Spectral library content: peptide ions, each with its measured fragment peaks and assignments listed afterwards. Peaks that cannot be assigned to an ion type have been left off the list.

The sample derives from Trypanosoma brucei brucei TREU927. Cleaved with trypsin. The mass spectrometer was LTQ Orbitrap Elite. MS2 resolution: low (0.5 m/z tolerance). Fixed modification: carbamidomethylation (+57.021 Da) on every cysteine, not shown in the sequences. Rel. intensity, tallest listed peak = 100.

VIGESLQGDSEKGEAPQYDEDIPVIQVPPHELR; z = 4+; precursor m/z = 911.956
(1145.4;100) <y31^3>
(748.5;56) <y6>
(1073.4;32) <y18^2>
(749.5;18) <y6+i>
(643.1;15) <y11^2>
(727.5;14) <b7>
(699.8;13) <y12^2>
(973.7;11) <y26^3>
(1279.4;10) <b24^2>
(1181.3;9) <b22^2>
(766.4;9) <b8-H2O>
(975.7;9) <y8>
(1285.1;9) <y11>
(1109.0;9) <y19^2>
(1124.8;8) <b21^2>
(1285.9;7) <y11+i>
(844.3;7) <y22^3>
(739.6;7) <y19^3>
(1500.9;7) <b15>
(599.4;6) <b6>
(960.8;6) <y16^2>
(1088.8;6) <y9>
(1225.6;5) <b12-H2O>
(847.7;4) <y7>
Confidence: very strong, 99%

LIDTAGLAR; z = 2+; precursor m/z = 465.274
(703.4;100) <y7>
(456.3;94) <precursor-H2O^2>
(199.1;45) <a2>
(416.3;35) <y4>
(227.2;29) <b2>
(704.5;19) <y7+i>
(514.4;13) <b5>
(487.4;8) <y5>
(324.2;7) <b3-H2O>
(342.2;7) <b3>
(588.4;7) <y6>
(246.2;6) <y2>
(359.3;4) <y3>
(816.5;4) <y8>
(589.5;3) <y6+i>
Confidence: very strong, 99%